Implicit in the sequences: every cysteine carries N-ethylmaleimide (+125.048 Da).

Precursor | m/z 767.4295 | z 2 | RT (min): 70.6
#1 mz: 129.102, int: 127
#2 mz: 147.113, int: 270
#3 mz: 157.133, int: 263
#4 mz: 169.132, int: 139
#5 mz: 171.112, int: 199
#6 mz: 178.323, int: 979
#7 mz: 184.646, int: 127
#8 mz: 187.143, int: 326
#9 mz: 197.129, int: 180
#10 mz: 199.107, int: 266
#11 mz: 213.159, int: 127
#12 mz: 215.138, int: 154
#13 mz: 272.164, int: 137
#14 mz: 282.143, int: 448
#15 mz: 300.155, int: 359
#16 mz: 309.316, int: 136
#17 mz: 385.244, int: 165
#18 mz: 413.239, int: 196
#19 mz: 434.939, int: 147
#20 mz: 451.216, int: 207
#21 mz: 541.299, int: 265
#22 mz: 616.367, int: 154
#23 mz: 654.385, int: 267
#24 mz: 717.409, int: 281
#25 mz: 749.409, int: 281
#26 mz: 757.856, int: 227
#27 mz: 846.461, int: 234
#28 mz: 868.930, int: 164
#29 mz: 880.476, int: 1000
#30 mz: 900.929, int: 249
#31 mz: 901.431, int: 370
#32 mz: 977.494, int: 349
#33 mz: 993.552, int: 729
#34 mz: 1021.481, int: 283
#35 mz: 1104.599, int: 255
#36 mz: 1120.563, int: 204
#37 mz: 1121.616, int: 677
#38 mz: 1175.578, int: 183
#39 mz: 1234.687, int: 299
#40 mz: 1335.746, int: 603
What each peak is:
y7: 880.476
y8: 993.552
y9: 1121.616
y11: 1335.746
b3-H2O: 282.143
b3: 300.155
int(TL-CO): 187.143
y10: 1234.687
y6: 717.409
y1: 147.113
b6: 654.385
b2: 199.107
b5: 541.299
y9-NH3: 1104.599
a2: 171.112
b4: 413.239
b10: 1175.578
int(TL-H2O): 197.129
a4: 385.244
int(TL): 215.138
y5: 616.367
a3: 272.164
y1-H2O: 129.102
int(LV): 213.159
Interpretation: PTTLQIYTEQLVK
Estimated probability: 99%
PTMs: none | Theoretical neutral mass: 1532.8450 Da | Precursor mass error: -0.4 ppm | Cleavages seen: 9 of 12 | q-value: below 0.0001 | Precursor neutral mass: 1532.844 Da | Stretches of unproven order: P1-T2, E9-Q10, L11-V12

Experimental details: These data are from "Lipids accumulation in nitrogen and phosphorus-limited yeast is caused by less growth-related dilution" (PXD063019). Species listed for the study: Yarrowia lipolytica and Rhodotorula toruloides. Conditions of this sample: strain: IFO0880; material: cells; method: label-free data-dependent acquisition, Orbitrap Fusion Lumos. Protease: trypsin. Ions fragmented via HCD.